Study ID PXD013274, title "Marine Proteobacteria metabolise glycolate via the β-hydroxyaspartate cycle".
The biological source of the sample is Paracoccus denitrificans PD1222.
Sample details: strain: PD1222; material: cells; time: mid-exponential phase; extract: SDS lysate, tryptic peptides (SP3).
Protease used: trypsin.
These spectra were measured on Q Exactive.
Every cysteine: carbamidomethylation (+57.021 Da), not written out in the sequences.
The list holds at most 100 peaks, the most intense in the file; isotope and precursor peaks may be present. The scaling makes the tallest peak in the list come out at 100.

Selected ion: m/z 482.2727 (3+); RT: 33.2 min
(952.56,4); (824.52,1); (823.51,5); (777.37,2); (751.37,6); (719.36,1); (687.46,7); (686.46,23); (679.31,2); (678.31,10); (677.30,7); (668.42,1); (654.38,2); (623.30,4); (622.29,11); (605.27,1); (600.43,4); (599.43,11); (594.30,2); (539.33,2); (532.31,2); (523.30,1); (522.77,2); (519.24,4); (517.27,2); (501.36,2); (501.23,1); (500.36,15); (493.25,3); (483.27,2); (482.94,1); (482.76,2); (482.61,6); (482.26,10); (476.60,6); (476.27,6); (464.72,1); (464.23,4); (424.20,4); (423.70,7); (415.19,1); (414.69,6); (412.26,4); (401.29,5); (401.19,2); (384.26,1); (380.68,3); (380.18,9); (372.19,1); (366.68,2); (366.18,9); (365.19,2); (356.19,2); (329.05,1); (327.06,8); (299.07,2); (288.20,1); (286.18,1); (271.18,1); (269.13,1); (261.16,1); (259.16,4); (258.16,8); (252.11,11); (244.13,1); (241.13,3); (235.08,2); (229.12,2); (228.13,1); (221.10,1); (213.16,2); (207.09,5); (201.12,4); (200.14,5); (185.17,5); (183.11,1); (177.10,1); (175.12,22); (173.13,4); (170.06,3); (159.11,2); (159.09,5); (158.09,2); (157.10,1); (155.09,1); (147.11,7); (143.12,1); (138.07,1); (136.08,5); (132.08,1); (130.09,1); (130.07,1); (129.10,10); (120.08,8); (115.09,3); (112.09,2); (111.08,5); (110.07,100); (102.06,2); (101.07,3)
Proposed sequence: HNLQEHSVVLIR - near certain
Modifications: none
Chemical formula: C63H105N21O18
Calculated monoisotopic mass: 1443.7946 Da
Intensity explained: 65%
Backbone bonds with an ion: 11 of 11
Taxon: Paracoccus denitrificans
Peak labels:
101.07 imm Q
102.06 imm E
110.07 imm H
111.08 imm H 13C
112.09 imm R-NH3
158.09 y_1-NH3
175.12 y_1
185.17 VL-CO internal
200.14 NL-CO internal
213.16 VL internal
228.13 NL internal
235.08 b_2-NH3
252.11 b_2
271.18 y_2-NH3
286.18 SVV internal
288.20 y_2
356.19 NLQ internal
365.19 b_3
380.18 b_6++
380.68 b_6++ 13C
384.26 y_3-NH3
401.29 y_3
412.26 y_7++
414.69 b_7-H2O++
415.19 b_7-H2O++ 13C
423.70 b_7++
424.20 b_7++ 13C
464.23 b_8-H2O++
464.72 b_8-H2O++ 13C
476.27 precursor-H2O+++
476.60 precursor-H2O+++ 13C
493.25 b_4
500.36 y_4
501.36 y_4 13C
522.77 b_9++
532.31 y_9-NH3++
594.30 a_5
599.43 y_5
600.43 y_5 13C
605.27 b_5-NH3
622.29 b_5
623.30 b_5 13C
654.38 y_11++
686.46 y_6
687.46 y_6 13C
823.51 y_7
824.52 y_7 13C
952.56 y_8